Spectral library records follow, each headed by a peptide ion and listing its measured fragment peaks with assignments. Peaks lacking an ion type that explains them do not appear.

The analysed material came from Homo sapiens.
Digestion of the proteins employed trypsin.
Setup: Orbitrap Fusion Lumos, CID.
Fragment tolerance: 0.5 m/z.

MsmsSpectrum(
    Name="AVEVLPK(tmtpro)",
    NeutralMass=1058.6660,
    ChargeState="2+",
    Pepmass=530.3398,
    productMz=[399.1, 445.2, 451.3, 512.2, 513.2, 521.4, 548.3, 549.5, 661.3],
    rel_int=[11, 3, 2, 88, 6, 6, 100, 2, 9],
    annotation=["b4", "y5(2+)", "y1", "b5", "b5 iso1", "p-18(2+)", "y2", "y2 iso1", "y3"]
)
Match probability: 99%

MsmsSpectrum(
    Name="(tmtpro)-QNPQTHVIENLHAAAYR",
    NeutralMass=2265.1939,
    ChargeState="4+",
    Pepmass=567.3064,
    productMz=[322.7, 344.8, 458.2, 465.3, 480.2, 481.2, 523.0, 547.2, 551.1, 555.5, 579.2, 612.0, 628.8, 676.3, 688.2, 689.1, 697.4, 733.4, 747.9, 772.4, 790.0, 860.8],
    rel_int=[7, 47, 10, 20, 41, 8, 11, 50, 73, 36, 27, 13, 30, 8, 17, 8, 54, 42, 31, 23, 100, 7],
    annotation=["b3(2+)", "y6(2+)", "y8(2+)", "y12(3+)", "y4", "y4 iso1", "y9(2+)", "b2", "y5", "b7(2+)", "y10(2+)", "b8(2+) or y16(3+)", "y11(2+)", "b9(2+)", "y6", "y6 iso1", "y12(2+)", "b10(2+)", "y13(2+)", "b4", "b11(2+)", "y15(2+)"]
)
Match probability: 99%

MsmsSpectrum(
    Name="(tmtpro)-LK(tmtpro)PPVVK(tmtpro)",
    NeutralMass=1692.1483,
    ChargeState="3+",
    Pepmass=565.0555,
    productMz=[390.3, 418.3, 422.3, 425.9, 451.3, 452.3, 550.2, 551.2, 572.2, 621.9, 638.5, 649.3, 746.4, 843.4, 844.5, 850.5, 851.6],
    rel_int=[5, 33, 22, 100, 20, 2, 24, 3, 10, 26, 24, 3, 6, 45, 8, 12, 2],
    annotation=["a1", "b1", "y5(2+)", "b2(2+) or y6(3+)", "y1", "y1 iso1", "y2", "y2 iso1", "b5(2+)", "b6(2+)", "y6(2+)", "y3", "y4", "y5", "y5 iso1", "b2", "b2 iso1"]
)
Match probability: 99%

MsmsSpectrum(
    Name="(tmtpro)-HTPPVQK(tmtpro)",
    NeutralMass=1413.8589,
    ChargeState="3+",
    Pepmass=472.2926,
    productMz=[388.4, 418.8, 436.8, 442.2, 451.2, 452.2, 466.3, 482.9, 487.3, 525.3, 543.3, 544.4, 562.3, 579.3, 678.3, 775.5],
    rel_int=[5, 18, 100, 11, 10, 1, 64, 4, 9, 2, 33, 4, 3, 16, 2, 6],
    annotation=["y4(2+)", "b5(2+)", "y5(2+)", "b1", "y1", "y1 iso1", "p-18(3+)", "b6(2+)", "y6(2+)", "b2-18", "b2", "b2 iso1", "y2-17", "y2", "y3", "y4"]
)
Match probability: 99%